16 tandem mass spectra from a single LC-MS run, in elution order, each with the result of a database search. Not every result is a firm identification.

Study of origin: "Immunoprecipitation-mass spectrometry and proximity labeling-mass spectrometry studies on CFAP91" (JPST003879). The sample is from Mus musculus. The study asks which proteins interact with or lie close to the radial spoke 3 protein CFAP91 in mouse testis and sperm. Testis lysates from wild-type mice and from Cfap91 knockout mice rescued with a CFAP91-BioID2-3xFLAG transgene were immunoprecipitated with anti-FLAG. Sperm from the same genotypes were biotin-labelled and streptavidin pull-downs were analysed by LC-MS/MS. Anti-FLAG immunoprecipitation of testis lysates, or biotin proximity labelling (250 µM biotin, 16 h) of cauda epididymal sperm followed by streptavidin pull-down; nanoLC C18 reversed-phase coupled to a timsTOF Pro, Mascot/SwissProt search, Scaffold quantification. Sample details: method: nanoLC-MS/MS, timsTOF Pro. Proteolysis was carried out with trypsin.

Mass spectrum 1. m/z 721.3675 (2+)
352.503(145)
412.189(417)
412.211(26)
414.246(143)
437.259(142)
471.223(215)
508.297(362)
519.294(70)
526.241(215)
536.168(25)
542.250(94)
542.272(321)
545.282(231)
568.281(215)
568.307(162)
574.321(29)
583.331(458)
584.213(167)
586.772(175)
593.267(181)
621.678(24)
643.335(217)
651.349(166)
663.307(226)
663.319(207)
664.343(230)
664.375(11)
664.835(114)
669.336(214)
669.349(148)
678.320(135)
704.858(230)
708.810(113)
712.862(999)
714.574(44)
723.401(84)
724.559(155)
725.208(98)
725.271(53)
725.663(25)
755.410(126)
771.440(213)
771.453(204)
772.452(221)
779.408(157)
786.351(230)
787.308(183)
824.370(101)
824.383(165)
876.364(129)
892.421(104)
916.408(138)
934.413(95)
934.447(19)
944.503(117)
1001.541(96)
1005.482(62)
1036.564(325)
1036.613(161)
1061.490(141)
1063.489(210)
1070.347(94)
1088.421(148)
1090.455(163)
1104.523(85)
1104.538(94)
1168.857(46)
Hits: no peptide assigned

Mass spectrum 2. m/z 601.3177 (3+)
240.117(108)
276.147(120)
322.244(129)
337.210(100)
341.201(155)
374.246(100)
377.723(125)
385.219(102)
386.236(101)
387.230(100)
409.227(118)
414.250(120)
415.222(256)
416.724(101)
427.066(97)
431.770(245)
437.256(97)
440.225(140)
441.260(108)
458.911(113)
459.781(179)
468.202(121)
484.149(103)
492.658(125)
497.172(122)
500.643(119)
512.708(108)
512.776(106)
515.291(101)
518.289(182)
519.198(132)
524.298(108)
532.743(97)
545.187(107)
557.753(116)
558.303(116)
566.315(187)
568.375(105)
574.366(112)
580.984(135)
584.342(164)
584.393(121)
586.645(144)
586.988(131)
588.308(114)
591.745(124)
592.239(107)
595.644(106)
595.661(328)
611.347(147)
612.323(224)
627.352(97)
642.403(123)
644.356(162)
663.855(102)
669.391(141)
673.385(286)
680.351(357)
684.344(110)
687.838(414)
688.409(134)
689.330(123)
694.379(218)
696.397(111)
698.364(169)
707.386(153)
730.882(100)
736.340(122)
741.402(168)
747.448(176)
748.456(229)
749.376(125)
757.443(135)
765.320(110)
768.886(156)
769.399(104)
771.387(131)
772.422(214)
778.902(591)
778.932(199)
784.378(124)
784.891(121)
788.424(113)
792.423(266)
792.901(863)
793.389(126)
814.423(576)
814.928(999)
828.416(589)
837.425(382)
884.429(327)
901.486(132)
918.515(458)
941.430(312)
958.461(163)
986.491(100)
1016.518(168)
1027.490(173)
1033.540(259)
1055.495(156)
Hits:
1. [Carbamidomethyl]-SNRPVSADGNYRPLAK, 0.60
Ion assignments:
mz,ion
792.901,b14^2
828.416,b15^2
918.515,y8
687.838,b12^2
680.351,b6-H2O
884.429,b8
941.430,b9
1033.540,y9
694.379,y13^2
772.422,y14^2
747.448,y6
1027.490,a10
698.364,b6
741.402,a7
1016.518,y9-NH3
1055.495,b10
901.486,y8-NH3
784.378,b14-NH3^2
584.393,y5
595.644,precursor-NH3^3
769.399,b7

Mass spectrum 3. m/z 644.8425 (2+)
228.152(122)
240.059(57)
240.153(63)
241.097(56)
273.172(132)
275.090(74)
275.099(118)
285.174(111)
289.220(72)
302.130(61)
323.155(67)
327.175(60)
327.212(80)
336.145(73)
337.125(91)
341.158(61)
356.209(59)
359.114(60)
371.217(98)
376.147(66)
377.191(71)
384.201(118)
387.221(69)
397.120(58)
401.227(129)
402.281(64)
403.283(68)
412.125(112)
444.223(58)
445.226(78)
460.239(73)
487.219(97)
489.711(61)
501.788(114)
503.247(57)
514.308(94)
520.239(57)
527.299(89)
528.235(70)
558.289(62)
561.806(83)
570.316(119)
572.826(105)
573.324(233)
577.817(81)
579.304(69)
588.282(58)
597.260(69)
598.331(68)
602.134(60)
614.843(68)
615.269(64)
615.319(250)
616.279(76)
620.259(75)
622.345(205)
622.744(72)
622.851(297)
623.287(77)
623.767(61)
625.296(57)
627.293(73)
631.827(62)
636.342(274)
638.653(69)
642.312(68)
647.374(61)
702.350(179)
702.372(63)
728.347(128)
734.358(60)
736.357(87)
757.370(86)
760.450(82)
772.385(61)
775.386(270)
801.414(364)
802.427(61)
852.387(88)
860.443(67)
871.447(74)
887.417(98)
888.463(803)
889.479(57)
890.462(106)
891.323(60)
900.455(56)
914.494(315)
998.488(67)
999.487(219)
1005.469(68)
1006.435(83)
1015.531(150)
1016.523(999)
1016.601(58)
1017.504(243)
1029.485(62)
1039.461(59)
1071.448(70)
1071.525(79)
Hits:
1. [Carbamidomethyl]-SKQLEEDIAAK, 0.65
2. SK[Carbamidomethyl]QLEEDIAAK, 0.05
The fragments leave the site open.
Ion assignments, taking the likeliest candidate:
mz,ion
1016.523,y9
888.463,y8
775.386,y7
999.487,y9-NH3
887.417,b7
514.308,b4
757.370,y7-H2O
1071.525,b9
871.447,y8-NH3
772.385,b6

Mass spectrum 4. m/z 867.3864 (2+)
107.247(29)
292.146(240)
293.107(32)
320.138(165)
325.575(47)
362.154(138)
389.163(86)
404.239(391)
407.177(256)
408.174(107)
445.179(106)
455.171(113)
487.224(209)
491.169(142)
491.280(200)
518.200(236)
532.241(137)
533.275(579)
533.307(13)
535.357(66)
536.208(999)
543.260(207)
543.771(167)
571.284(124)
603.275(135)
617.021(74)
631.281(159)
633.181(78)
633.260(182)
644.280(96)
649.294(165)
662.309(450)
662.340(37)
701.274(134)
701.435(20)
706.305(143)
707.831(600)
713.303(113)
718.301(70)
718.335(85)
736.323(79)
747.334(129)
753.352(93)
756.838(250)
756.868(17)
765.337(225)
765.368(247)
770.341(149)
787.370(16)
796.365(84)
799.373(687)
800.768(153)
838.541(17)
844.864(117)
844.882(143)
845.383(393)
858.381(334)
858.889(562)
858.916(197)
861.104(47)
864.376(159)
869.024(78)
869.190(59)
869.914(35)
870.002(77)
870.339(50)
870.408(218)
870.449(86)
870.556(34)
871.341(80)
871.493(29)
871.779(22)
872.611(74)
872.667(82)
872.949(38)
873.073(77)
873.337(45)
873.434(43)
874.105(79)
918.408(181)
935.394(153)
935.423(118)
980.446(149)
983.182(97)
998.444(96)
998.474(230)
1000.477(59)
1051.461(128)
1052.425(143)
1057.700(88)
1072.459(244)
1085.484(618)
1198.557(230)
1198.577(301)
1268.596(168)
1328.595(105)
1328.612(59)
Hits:
1. [Carbamidomethyl]-FDSELSQAHEETQR, 0.80
Ion assignments:
mz,ion
536.208,b4
799.373,y6
1085.484,y9
707.831,y12^2
533.275,y4
858.889,precursor-NH3^2
662.309,y5
858.381,precursor-H2O^2
1198.577,y10
756.838,y13-NH3^2
1072.459,b9
998.474,y8
765.337,y13^2
870.408,y7
543.260,y9^2
649.294,b5
631.281,b5-H2O
864.376,b7
980.446,y8-H2O
935.423,b8
736.323,b6
718.301,b6-H2O

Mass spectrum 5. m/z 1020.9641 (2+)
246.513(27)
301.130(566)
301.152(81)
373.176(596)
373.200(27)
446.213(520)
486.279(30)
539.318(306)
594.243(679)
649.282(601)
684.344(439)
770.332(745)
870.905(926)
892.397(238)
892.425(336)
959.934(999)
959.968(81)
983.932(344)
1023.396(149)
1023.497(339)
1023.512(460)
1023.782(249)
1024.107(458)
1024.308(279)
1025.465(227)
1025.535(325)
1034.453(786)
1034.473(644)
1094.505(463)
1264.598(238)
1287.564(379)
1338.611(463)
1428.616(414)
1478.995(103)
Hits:
1. [Carbamidomethyl]-NEAIQAAHDSVAQEGQC[Carbamidomethyl]R, 0.20
2. NE[Carbamidomethyl]AIQAAHDSVAQEGQC[Carbamidomethyl]R, 0.15
The fragments leave the site open.
Ion assignments, taking the likeliest candidate:
mz,ion
870.905,y16^2
770.332,y14-NH3^2
1034.473,y9
649.282,y5
373.176,int. DSVA
1094.505,b10
684.344,b6
1428.616,y13
892.425,b8
1264.598,b12

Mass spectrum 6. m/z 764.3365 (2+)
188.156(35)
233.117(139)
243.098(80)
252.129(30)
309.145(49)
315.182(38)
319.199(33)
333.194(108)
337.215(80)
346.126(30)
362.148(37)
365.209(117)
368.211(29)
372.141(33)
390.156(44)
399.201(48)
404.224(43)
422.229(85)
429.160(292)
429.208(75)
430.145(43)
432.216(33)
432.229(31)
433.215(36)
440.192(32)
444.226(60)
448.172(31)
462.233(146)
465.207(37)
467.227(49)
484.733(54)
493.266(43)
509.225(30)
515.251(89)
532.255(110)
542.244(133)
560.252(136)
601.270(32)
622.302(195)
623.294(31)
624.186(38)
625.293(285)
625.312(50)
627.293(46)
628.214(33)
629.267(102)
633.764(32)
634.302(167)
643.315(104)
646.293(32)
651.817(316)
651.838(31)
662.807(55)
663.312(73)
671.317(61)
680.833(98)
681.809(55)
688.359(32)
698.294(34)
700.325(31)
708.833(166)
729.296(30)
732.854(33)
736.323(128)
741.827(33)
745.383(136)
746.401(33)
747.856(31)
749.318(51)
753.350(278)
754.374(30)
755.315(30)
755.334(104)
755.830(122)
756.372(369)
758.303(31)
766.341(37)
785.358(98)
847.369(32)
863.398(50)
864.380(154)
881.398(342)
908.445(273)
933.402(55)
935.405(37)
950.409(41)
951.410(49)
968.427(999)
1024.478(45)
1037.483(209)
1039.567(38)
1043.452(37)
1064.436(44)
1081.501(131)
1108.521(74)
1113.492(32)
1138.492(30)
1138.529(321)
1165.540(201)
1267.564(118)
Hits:
1. EMEGLSQQYEE[Carbamidomethyl]K, 0.35
2. EMEGLSQQYE[Carbamidomethyl]EK, 0.35
The fragments leave the site open.
Ion assignments, taking the likeliest candidate:
mz,ion
968.427,y7
881.398,y6
1138.529,y9
625.293,y4
753.350,y5
634.302,y10^2
864.380,y6-NH3
1081.501,y8
736.323,y5-NH3
755.830,precursor-NH3^2
1267.564,y10
532.255,y8-H2O^2
755.334,precursor-H2O^2
629.267,b6-H2O
863.398,y6-H2O
951.410,y7-NH3
950.409,y7-H2O
758.303,b7-NH3

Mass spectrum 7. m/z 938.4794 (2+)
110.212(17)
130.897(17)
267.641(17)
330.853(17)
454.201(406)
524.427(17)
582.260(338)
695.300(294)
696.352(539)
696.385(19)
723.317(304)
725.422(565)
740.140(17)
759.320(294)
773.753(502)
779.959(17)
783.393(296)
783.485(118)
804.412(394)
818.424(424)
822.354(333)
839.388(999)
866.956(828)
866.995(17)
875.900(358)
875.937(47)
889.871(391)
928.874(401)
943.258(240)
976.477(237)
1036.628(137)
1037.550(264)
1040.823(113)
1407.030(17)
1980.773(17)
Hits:
1. [Carbamidomethyl]-SPPDQSAVPNTPPSTPVK, 0.40
Ion assignments:
mz,ion
839.388,b8
725.422,y7
454.201,b4
582.260,b5
822.354,b8-NH3
1037.550,y10

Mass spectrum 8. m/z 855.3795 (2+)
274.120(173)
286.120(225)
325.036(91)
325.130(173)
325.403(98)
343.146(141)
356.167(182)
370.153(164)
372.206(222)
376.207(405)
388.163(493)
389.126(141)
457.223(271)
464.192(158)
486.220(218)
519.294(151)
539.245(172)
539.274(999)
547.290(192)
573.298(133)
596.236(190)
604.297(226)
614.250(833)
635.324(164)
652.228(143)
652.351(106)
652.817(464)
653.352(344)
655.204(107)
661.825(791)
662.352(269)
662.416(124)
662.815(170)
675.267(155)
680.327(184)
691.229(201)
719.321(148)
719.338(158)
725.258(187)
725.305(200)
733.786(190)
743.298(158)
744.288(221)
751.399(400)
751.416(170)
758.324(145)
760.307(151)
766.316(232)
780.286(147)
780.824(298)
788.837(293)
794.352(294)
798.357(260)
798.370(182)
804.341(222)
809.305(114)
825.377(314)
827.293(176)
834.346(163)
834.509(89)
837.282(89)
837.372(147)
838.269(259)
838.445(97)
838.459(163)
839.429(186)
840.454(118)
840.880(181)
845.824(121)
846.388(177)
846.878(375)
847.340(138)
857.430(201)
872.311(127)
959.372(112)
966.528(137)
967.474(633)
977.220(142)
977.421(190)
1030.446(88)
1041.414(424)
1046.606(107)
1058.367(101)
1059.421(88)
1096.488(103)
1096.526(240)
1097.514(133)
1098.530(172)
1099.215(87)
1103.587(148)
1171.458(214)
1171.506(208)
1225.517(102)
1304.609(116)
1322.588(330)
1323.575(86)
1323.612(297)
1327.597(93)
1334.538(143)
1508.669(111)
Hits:
1. [Carbamidomethyl]-GSADPEEESVLYSNR, 0.85
Precursor mass error: -5.6 ppm
From protein: Mitochondrial import receptor subunit TOM34 (Tomm34, Q9CYG7)
Ion assignments:
mz,ion
614.250,b6
661.825,y11^2
967.474,y8
652.817,y11-H2O^2
846.878,precursor-NH3^2
798.357,y14^2
1096.526,y9
1171.506,b11
596.236,b6-H2O
846.388,precursor-H2O^2
751.416,y6
635.324,y5-NH3
743.298,b7
719.321,y12^2
872.311,b8
1304.609,y11-H2O
959.372,b9
1508.669,y13
652.351,y5
838.445,y7

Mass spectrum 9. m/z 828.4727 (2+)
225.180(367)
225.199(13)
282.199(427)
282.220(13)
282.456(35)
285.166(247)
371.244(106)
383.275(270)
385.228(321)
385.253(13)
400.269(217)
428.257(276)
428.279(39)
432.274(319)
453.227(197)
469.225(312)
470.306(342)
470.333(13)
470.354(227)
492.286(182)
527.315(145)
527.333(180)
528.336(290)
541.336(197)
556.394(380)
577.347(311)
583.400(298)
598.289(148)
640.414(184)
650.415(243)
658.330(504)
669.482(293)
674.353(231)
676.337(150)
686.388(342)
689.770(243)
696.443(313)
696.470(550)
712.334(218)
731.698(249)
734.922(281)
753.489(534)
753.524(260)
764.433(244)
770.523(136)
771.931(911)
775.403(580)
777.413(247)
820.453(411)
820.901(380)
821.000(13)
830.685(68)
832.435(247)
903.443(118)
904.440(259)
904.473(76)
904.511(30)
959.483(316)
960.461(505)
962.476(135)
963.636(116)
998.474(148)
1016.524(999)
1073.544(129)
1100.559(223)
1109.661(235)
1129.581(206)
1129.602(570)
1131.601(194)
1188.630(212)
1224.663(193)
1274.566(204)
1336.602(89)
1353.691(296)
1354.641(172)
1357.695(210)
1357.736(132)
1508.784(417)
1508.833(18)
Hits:
1. LK[Carbamidomethyl]EVLLQVEDERK, 0.50
2. [Carbamidomethyl]-LKEVLLQVEDERK, 0.05
The fragments leave the site open.
Ion assignments, taking the likeliest candidate:
mz,ion
1016.524,y8
771.931,y12^2
775.403,y6
1129.602,y9
753.489,b6
432.274,b7-H2O^2
428.257,b3
1109.661,b9
1224.663,b10
640.414,b5
676.337,y5
527.315,b4
1357.736,y11
903.443,y7

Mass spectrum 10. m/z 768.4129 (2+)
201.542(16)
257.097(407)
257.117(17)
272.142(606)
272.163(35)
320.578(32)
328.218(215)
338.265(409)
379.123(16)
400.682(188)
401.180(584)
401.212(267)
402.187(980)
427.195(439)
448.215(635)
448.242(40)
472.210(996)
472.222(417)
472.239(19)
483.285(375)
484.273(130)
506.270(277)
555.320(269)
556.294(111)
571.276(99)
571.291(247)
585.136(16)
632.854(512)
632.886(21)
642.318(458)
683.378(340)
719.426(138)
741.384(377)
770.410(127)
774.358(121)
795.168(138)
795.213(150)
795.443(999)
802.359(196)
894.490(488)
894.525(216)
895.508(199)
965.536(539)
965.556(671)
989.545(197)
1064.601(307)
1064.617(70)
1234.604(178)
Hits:
1. [Carbamidomethyl]-VDEAVAVLQAHQAK, 0.25
2. VD[Carbamidomethyl]EAVAVLQAHQAK, 0.05
The fragments leave the site open.
Ion assignments, taking the likeliest candidate:
mz,ion
795.443,y7
472.210,b4
965.556,y9
632.854,y12^2
642.318,b6
741.384,b7
483.285,y9^2
894.525,y8
571.276,b5
1064.617,y10

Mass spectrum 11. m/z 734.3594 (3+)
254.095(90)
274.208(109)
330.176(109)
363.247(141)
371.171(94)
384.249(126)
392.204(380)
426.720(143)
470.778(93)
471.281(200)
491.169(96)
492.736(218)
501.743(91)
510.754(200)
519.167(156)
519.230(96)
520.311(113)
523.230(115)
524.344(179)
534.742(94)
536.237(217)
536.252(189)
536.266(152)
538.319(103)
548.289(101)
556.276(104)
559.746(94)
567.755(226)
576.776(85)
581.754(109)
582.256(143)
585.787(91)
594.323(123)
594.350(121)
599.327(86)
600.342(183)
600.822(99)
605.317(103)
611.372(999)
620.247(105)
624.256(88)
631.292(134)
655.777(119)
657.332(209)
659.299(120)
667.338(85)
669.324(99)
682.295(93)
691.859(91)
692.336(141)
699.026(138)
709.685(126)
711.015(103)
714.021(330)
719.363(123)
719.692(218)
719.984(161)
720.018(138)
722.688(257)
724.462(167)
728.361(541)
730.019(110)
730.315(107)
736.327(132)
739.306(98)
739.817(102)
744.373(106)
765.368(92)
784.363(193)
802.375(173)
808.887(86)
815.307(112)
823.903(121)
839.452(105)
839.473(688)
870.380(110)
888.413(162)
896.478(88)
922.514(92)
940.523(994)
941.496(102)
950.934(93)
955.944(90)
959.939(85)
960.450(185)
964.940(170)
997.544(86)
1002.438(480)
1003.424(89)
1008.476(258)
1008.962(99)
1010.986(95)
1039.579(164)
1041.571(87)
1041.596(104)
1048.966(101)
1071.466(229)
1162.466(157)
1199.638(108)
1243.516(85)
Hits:
1. [Carbamidomethyl]-KPTDGASSSNC[Carbamidomethyl]VTDISHLVR, 0.55
2. K[Carbamidomethyl]PTDGASSSNC[Carbamidomethyl]VTDISHLVR, 0.25
The fragments leave the site open.
From protein: Nuclear autoantigenic sperm protein (Nasp, Q99MD9)
Ion assignments, taking the likeliest candidate:
mz,ion
611.372,y5
940.523,y8
839.473,y7
728.361,precursor-H2O^3
1002.438,b10
1008.476,y19^2
657.332,y11^2
1039.579,y9
888.413,b9
1162.466,b11
582.256,b11^2 13C
692.336,y12-NH3^2
870.380,b9-H2O
581.754,b11^2
1199.638,y10
730.315,b14-H2O^2
744.373,y13^2
556.276,b5
739.306,b14^2
950.934,y18-H2O^2
922.514,y8-H2O
691.859,y12-H2O^2
955.944,b18-NH3^2
959.939,y18^2
1243.516,b12-H2O

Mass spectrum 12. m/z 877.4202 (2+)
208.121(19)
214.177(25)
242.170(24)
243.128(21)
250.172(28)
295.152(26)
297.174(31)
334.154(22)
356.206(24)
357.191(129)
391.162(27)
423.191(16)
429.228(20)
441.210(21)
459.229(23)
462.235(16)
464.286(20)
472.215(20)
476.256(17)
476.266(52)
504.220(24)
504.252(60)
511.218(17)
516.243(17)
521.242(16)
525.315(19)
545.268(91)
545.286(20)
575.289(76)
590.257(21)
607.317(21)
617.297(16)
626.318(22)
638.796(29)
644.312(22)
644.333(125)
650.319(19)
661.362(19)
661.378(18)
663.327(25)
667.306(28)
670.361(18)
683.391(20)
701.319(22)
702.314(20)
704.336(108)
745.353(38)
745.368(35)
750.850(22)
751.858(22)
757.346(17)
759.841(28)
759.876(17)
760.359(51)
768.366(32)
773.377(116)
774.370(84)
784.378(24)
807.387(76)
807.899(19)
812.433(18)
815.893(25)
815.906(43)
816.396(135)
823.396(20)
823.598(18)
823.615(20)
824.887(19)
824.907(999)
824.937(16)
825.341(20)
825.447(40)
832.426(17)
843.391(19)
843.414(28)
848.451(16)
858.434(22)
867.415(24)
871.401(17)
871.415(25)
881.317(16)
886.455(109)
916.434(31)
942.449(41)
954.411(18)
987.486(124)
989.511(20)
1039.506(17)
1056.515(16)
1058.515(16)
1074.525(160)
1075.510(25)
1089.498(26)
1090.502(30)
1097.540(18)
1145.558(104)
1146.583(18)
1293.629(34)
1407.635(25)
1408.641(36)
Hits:
1. RQSSGSTTNVASTPDSR at M+3, 0.30
Ion assignments:
mz,ion
704.336,b7
545.268,b11^2
575.289,y5
745.353,b15^2
867.415,precursor-NH3^2
459.229,b4
644.312,y6-H2O
832.426,y8
516.243,b5

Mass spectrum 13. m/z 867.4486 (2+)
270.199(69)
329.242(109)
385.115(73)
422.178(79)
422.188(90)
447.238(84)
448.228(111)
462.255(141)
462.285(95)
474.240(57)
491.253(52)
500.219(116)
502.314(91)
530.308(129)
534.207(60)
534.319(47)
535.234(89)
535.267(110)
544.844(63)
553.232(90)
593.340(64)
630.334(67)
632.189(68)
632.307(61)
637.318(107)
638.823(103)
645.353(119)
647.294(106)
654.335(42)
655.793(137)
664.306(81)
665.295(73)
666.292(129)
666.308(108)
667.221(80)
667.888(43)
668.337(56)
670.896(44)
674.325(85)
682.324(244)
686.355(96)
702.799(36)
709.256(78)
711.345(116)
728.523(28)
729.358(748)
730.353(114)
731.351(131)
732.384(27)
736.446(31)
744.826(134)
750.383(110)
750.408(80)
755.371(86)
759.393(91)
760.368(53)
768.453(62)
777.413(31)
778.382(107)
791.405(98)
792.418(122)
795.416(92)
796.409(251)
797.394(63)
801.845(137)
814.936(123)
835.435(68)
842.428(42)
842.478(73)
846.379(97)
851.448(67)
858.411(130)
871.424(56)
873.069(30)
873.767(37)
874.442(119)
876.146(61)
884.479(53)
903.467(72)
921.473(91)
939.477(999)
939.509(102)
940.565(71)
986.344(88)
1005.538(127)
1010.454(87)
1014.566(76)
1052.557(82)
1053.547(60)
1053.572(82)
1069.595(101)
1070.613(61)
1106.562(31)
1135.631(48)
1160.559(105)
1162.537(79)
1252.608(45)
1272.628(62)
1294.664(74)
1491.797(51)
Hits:
1. FLSNGYIPIPGQQD[Carbamidomethyl]K, 0.35
Ion assignments:
mz,ion
939.477,y8
729.358,y6
682.324,b6
1005.538,b9
874.442,b8-H2O
711.345,y6-H2O
778.382,b7-NH3
795.416,b7
921.473,y8-H2O
1052.557,y9
664.306,b6-H2O
665.295,b6-NH3
632.307,y5
842.428,y7

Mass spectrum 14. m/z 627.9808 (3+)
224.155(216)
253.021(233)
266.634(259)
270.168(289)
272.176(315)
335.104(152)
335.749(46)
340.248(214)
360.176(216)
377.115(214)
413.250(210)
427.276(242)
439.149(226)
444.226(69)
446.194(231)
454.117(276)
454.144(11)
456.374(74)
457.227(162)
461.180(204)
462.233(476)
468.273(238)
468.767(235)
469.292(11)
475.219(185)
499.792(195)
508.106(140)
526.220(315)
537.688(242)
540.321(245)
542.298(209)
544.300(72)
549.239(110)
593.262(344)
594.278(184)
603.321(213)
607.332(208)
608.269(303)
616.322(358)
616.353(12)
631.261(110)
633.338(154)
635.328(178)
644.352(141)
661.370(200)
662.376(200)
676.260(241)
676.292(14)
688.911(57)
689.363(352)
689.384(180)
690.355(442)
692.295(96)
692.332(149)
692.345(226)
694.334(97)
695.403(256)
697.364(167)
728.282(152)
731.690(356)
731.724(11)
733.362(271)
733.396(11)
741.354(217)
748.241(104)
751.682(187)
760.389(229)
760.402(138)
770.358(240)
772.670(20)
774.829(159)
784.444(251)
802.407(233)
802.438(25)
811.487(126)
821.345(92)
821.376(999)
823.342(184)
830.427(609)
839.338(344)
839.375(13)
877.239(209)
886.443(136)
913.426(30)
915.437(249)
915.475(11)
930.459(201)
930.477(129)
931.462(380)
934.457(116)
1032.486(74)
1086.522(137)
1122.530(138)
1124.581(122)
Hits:
1. [Carbamidomethyl]-KLQDFASTIEVMEEGK, 0.30
Ion assignments:
mz,ion
821.376,y7
931.462,b8-NH3
689.363,b5
593.262,y5
542.298,b4
930.459,b8-H2O
661.370,a5
692.332,y6
760.402,b6
1122.530,y10
934.457,y8

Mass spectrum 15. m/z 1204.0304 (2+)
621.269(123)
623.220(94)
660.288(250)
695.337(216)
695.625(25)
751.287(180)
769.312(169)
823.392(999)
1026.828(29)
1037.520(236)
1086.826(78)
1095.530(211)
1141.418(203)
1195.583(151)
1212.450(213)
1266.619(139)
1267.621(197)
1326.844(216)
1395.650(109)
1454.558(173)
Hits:
1. [Carbamidomethyl]-NAFAC[Carbamidomethyl]FDEEATGTIQEDYLR, 0.30
Ion assignments:
mz,ion
823.392,y6
1037.520,y8
695.337,y5
1212.450,b10
1141.418,b9
1267.621,y11 13C
751.287,b6-NH3
1454.558,b13-NH3
1195.583,y10
1266.619,y11
1395.650,y12

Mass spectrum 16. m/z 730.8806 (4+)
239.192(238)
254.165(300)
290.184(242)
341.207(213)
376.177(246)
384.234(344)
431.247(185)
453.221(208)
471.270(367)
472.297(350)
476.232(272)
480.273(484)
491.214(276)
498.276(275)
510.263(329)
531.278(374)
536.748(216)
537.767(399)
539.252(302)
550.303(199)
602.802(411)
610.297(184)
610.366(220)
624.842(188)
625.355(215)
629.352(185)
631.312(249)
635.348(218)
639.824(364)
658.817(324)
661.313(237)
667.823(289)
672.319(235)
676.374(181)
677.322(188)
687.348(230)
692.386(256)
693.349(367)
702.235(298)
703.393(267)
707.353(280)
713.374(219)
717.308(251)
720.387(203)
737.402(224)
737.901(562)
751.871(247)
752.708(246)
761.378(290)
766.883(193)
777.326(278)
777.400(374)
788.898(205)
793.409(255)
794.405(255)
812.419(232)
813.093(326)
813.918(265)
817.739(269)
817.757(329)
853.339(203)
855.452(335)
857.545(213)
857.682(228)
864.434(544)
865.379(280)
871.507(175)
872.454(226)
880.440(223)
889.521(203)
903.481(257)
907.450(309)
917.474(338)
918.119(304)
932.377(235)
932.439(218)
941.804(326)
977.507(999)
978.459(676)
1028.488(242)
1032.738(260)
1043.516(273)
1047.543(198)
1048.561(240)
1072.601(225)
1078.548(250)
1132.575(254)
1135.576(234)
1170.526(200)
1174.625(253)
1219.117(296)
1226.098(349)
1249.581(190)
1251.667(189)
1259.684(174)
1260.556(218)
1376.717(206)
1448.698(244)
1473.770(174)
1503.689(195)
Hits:
1. VADALANAAGHLDDLPGALSALSDLH[Carbamidomethyl]AHK, 0.20
2. VADALANAAGHLDDLPGALSALSDLHAH[Carbamidomethyl]K, 0.15
The fragments leave the site open.
Ion assignments, taking the likeliest candidate:
mz,ion
977.507,y8
864.434,y7
531.278,y4-H2O
777.400,y6
1226.098,y24^2
917.474,y27^3
855.452,y25^3
817.757,y24^3
658.817,b14-H2O^2
667.823,b14^2
1048.561,y9
1135.576,y10
737.402,y14^2
1376.717,y13
624.842,y11^2
610.297,b13^2
1473.770,y14